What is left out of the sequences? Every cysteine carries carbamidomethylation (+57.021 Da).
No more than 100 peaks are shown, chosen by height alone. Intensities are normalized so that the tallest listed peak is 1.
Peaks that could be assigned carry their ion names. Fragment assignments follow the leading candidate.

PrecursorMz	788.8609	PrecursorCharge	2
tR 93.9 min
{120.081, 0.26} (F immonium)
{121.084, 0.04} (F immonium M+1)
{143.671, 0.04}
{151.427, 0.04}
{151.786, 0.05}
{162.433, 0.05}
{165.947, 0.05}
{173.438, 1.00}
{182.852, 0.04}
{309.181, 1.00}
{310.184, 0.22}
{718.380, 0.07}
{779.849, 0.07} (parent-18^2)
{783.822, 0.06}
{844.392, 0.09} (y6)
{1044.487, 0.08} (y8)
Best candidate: QSSTESITEEFYR (60%) or anything else (40%)
Neutral mass: 1575.707 Da

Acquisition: The sample analysed here came from Mus musculus. The sample: material: testis lysate; treatment: SLX/SLXL1 antibody immunoprecipitation. Protease for the digest: trypsin. Peptide fragmentation: HCD.